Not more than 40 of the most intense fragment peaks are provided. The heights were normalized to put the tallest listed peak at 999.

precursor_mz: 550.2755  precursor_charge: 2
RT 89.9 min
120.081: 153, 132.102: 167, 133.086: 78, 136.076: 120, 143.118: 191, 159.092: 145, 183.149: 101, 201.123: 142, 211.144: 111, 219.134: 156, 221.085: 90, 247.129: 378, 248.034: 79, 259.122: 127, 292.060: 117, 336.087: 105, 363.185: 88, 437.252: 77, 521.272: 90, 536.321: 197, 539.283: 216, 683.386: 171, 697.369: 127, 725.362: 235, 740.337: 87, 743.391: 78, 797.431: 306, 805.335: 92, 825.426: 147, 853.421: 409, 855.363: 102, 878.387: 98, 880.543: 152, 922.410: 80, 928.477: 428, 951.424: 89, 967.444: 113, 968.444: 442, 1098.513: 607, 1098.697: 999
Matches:
#1 LPPSGSWQDL, 99%
Monoisotopic mass: 1098.5346 Da
Precursor error: +1.7 ppm
Share of listed intensity explained: 35%
Bonds covered: 5 of 9
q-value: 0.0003
Precursor neutral mass: 1098.536 Da
Stretches of unproven order: L1-P2, P3-S6
Ions assigned: [(132.102, "y1"), (159.092, "immonium W"), (183.149, "a2"), (211.144, "b2"), (247.129, "y2"), (521.272, "b6-H2O"), (539.283, "b6"), (697.369, "a7"), (725.362, "b7"), (825.426, "a8"), (853.421, "b8"), (951.424, "b9-NH3"), (968.444, "b9")]
Likely interfering peptide: AVMNFVVRY, charge 2, m/z 549.79; its peaks: y3 437.252, y4 536.321, y5 683.386, y6 797.431, y7 928.477

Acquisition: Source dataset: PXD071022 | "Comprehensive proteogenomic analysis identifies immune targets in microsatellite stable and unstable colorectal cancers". The origin of the sample is Homo sapiens. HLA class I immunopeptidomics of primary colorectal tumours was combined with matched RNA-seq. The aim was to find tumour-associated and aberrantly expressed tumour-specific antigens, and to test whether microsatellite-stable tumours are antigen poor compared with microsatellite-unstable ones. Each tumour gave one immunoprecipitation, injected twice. Conditions of this sample: material: primary tumor tissue (colon); clinical group: gastrointestinal stromal tumor; extract: HLA class I peptides (W6/32 immunoprecipitation). Enzyme field: none; sample not digested. MS/MS acquired on Orbitrap Ascend.